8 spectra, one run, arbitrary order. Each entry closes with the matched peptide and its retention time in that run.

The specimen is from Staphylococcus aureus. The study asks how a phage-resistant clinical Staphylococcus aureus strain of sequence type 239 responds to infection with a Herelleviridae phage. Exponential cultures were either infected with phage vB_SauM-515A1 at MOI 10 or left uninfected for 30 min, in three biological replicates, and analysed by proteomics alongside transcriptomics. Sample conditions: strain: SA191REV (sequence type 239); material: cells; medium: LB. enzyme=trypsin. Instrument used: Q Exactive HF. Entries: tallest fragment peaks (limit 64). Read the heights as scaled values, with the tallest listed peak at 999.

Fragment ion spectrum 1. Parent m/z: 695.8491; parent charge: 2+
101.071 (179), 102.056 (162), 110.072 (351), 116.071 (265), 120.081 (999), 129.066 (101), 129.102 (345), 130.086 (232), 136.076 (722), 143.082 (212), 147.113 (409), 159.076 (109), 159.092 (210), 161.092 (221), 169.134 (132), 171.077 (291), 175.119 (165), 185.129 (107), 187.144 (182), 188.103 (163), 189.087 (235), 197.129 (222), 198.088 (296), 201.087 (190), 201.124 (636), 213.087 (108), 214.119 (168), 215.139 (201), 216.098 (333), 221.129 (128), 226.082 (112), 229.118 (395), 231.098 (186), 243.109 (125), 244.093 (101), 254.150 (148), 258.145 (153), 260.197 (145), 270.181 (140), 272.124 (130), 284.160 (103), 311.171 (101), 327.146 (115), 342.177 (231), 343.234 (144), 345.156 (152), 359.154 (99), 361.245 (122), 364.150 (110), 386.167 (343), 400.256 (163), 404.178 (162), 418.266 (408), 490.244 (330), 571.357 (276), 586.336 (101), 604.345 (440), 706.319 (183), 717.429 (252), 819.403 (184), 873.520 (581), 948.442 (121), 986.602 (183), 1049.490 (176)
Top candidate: DLLTEITDMSPR
How sure: very strong
Also possible: none found
Labelled peaks: {"102.056": "imm. E", "175.119": "y1", "201.124": "a2", "229.118": "b2", "342.177": "y3-NH3", "490.244": "y4", "706.319": "y6", "819.403": "y7", "948.442": "y8", "1049.490": "y9"}
Retention time: 104.0 min

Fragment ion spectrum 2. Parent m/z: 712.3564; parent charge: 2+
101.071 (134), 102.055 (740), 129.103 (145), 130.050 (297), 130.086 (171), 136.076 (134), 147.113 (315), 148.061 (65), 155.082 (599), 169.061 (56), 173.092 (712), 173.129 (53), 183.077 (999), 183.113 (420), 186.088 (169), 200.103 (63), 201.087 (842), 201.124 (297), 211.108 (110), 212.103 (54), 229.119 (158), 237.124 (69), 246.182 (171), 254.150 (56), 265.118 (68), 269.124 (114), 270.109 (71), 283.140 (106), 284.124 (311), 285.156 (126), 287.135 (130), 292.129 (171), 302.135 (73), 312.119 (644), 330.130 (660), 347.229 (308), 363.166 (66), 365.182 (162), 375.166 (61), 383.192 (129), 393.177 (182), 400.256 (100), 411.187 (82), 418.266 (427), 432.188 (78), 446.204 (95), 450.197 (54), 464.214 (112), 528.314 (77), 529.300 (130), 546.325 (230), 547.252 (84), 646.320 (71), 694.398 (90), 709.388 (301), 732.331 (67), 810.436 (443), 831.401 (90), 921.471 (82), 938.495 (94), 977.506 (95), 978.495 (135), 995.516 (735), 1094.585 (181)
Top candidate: EAEVGQTYQATVK
How sure: very strong
Also possible: none found
Labelled peaks: {"101.071": "imm. Q", "102.055": "a1", "129.103": "y1-H2O", "130.086": "y1-NH3", "136.076": "imm. Y", "147.113": "y1", "173.092": "a2", "173.129": "int(TV-CO)", "183.077": "b2-H2O", "183.113": "int(TV-H2O)", "186.088": "int(GQ)", "200.103": "int(QA)", "201.087": "b2", "201.124": "int(TV)", "211.108": "int(EV-H2O)", "229.119": "int(EV)", "237.124": "int(TY-CO)", "246.182": "y2", "265.118": "int(TY)", "269.124": "int(GQT-H2O)", "285.156": "int(VGQ)", "287.135": "int(GQT)", "292.129": "int(YQ)", "302.135": "a3", "312.119": "b3-H2O", "330.130": "b3", "347.229": "y3", "363.166": "int(YQA)", "375.166": "int(QTY-H2O)", "393.177": "int(QTY)", "400.256": "y4-H2O", "411.187": "b4-H2O", "418.266": "y4", "450.197": "int(GQTY)", "464.214": "int(TYQA)", "528.314": "y5-H2O", "529.300": "y5-NH3", "546.325": "y5", "709.388": "y6", "810.436": "y7", "921.471": "y8-NH3", "938.495": "y8", "977.506": "y9-H2O", "978.495": "y9-NH3", "995.516": "y9", "1094.585": "y10"}
Retention time: 48.2 min

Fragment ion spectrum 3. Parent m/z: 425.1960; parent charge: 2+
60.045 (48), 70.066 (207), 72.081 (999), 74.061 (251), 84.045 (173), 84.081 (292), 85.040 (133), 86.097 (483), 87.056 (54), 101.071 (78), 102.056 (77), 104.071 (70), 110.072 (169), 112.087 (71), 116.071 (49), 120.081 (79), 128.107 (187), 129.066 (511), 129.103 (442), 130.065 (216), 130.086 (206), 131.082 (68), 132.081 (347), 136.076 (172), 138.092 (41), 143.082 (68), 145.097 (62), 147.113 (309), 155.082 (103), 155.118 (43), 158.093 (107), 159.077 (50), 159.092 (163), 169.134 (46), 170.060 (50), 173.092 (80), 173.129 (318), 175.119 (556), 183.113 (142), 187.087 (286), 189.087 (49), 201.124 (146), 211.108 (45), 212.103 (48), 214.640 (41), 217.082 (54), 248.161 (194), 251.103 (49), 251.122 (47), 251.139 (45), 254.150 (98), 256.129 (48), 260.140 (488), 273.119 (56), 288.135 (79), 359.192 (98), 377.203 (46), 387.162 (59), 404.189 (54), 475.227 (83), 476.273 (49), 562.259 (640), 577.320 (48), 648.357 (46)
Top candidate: TWSANDR
How sure: strong
Also possible: none found
Labelled peaks: {"60.045": "imm. S", "74.061": "a1", "87.056": "imm. N", "112.087": "imm. R-NH3", "158.093": "y1-NH3", "159.092": "imm. W", "175.119": "y1", "260.140": "a2", "273.119": "y2-NH3", "288.135": "b2", "387.162": "y3-NH3", "404.189": "y3", "475.227": "y4", "562.259": "y5"}
Retention time: 36.6 min

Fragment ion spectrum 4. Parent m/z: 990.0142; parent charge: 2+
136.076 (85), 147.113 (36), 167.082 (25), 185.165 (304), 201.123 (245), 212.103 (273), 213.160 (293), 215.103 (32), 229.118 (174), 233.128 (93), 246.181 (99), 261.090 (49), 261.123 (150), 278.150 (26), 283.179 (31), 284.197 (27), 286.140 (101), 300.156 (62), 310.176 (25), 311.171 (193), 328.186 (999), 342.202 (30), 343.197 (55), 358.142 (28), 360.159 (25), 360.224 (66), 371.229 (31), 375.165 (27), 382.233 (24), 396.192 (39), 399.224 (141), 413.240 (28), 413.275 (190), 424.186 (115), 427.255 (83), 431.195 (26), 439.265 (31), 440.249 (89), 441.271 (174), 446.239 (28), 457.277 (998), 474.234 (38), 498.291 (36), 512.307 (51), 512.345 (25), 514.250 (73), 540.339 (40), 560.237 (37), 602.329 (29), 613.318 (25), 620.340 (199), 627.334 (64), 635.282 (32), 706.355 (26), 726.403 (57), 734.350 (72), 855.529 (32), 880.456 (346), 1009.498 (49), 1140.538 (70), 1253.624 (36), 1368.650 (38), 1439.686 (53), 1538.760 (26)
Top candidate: LVDIVADIMEPYYPNVK
How sure: very strong
Also possible: none found
Labelled peaks: {"136.076": "imm. Y", "147.113": "y1", "185.165": "a2", "201.123": "int(DI-CO)", "212.103": "int(PN)", "213.160": "b2", "215.103": "int(VD)", "229.118": "int(DI)", "233.128": "int(PY-CO)", "246.181": "y2", "261.090": "int(ME)", "261.123": "int(PY)", "284.197": "int(IVA)", "286.140": "int(VAD)", "300.156": "int(ADI)", "310.176": "b3-H2O", "311.171": "int(PNV)", "328.186": "b3", "343.197": "y3-NH3", "358.142": "int(MEP)", "360.159": "int(DIM)", "360.224": "y3", "375.165": "int(YPN)", "399.224": "int(DIVA)", "413.275": "a4", "424.186": "int(PYY)", "427.255": "int(VDIV)", "431.195": "int(ADIM)", "439.265": "y4-H2O", "440.249": "y4-NH3", "441.271": "b4", "457.277": "y4", "474.234": "int(YPNV)", "512.345": "a5", "540.339": "b5", "620.340": "y5", "635.282": "int(PYYPN)", "726.403": "b7", "734.350": "int(PYYPNV)", "880.456": "y7", "1009.498": "y8", "1140.538": "y9", "1253.624": "y10", "1368.650": "y11", "1439.686": "y12", "1538.760": "y13"}
Retention time: 110.0 min

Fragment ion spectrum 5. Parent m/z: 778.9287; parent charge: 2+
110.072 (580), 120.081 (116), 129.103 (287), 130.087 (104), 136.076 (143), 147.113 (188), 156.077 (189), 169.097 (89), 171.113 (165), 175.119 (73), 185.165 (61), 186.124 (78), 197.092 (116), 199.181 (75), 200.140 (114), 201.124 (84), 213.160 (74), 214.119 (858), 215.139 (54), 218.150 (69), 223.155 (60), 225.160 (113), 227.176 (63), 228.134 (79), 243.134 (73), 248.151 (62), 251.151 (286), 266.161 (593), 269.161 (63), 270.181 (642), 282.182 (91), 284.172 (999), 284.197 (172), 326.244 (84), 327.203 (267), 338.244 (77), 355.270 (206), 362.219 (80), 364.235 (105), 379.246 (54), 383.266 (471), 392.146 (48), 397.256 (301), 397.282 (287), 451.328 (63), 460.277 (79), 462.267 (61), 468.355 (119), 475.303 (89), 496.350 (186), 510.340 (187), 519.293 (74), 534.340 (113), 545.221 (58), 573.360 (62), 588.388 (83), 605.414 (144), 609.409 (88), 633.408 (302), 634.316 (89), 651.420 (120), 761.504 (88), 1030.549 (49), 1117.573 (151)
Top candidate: VNLLSAQEEIELAK
How sure: very strong
Also possible: none found
Labelled peaks: {"129.103": "y1-H2O", "130.087": "y1-NH3", "147.113": "y1", "186.124": "a2", "197.092": "b2-NH3", "200.140": "y2-H2O", "201.124": "y2-NH3", "214.119": "b2", "218.150": "y2", "327.203": "b3", "460.277": "y4", "573.360": "y5", "1030.549": "y9", "1117.573": "y10"}
Retention time: 86.8 min

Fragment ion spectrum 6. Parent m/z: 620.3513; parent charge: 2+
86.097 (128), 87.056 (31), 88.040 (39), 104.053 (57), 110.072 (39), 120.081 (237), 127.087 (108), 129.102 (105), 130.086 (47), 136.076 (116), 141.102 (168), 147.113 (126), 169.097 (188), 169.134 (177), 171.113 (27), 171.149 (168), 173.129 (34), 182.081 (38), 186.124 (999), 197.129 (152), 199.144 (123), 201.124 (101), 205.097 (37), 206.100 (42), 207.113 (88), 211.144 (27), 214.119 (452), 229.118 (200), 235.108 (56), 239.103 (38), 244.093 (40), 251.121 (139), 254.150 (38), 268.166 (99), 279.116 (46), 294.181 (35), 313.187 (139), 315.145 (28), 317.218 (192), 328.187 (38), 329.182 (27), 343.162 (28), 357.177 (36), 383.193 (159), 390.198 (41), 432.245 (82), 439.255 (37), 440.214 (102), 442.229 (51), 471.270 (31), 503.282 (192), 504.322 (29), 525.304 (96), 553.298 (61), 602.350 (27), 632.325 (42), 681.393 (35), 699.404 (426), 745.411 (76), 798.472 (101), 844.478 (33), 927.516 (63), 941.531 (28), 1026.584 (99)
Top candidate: NVVEVPVADGIK
How sure: very strong
Also possible: none found
Labelled peaks: {"86.097": "imm. L/I", "87.056": "a1", "88.040": "imm. D", "129.102": "y1-H2O", "130.086": "y1-NH3", "147.113": "y1", "169.134": "int(VP-CO)", "171.113": "int(VA)", "171.149": "int(VV-CO)", "186.124": "a2", "197.129": "int(VP)", "199.144": "int(VV)", "201.124": "int(VE-CO)", "214.119": "b2", "229.118": "int(VE)", "244.093": "int(ADG)", "268.166": "int(PVA)", "313.187": "b3", "317.218": "y3", "328.187": "int(VVE)", "343.162": "int(VADG)", "357.177": "int(ADGI)", "383.193": "int(PVAD)", "432.245": "y4", "440.214": "int(PVADG)", "442.229": "b4", "503.282": "y5", "553.298": "int(PVADGI)", "602.350": "y6", "681.393": "y7-H2O", "699.404": "y7", "798.472": "y8", "927.516": "y9", "1026.584": "y10"}
Retention time: 70.7 min

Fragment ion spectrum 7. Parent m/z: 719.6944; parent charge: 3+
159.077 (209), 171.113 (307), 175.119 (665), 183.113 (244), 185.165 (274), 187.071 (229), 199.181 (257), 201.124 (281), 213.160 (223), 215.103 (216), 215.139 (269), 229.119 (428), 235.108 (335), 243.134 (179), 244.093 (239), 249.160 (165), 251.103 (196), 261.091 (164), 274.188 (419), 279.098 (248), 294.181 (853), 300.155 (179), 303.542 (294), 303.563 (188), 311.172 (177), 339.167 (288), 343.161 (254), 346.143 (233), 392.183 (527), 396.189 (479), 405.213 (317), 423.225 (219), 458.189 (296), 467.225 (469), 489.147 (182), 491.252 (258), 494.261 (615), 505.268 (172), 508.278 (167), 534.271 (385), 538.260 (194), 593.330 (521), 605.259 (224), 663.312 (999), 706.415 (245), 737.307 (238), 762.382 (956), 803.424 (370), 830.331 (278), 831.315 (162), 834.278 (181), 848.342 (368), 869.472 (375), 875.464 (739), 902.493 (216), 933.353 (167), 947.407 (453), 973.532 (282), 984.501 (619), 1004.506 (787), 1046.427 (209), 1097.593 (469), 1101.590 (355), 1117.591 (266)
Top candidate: LGGDDFDQVIIDYLVAEFK
How sure: very strong
Also possible: none found
Labelled peaks: {"171.113": "b2", "294.181": "y2", "300.155": "int(VAE)", "343.161": "b4", "392.183": "int(IDY)", "405.213": "y3-H2O", "423.225": "y3", "458.189": "b5", "491.252": "int(DYLV)", "494.261": "y4", "505.268": "int(IIDY)", "593.330": "y5", "605.259": "b6", "706.415": "y6", "830.331": "b8-H2O", "831.315": "b8-NH3", "848.342": "b8", "869.472": "y7", "947.407": "b9", "984.501": "y8", "1097.593": "y9"}
Retention time: 124.0 min

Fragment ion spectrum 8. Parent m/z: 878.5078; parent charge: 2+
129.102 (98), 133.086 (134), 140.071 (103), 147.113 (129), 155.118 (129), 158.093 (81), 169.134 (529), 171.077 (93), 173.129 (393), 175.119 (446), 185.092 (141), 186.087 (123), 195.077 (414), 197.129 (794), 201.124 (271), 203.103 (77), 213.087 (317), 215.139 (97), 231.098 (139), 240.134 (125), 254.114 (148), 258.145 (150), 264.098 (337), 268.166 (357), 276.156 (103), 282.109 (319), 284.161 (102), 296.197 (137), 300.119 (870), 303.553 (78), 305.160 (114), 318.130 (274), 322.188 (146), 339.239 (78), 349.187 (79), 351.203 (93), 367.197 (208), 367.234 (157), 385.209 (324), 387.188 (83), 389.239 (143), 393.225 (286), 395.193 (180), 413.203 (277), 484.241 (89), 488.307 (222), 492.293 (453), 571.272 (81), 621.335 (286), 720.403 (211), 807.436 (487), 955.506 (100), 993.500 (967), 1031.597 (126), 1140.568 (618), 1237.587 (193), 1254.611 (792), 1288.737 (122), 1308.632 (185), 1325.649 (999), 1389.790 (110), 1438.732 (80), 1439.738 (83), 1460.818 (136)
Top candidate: VPVATGSLTELTVVLEK
How sure: very strong
Also possible: none found
Labelled peaks: {"129.102": "y1-H2O", "147.113": "y1", "169.134": "a2", "197.129": "b2", "258.145": "y2-H2O", "276.156": "y2", "296.197": "b3", "339.239": "a4", "367.234": "b4", "389.239": "y3", "488.307": "y4", "955.506": "b10", "1031.597": "y9", "1288.737": "y12", "1389.790": "y13", "1460.818": "y14"}
Looks chimeric with: ETSIANFDASVEVAFR/2 at m/z 878.43, with y1 175.119, b2 231.098, b3 318.130, y2 322.188, y3 393.225, y4 492.293, y5 621.335, y6 720.403, y7 807.436, y9 993.500, y10 1140.568, y11 1254.611, y12 1325.649, y13 1438.732
Retention time: 124.6 min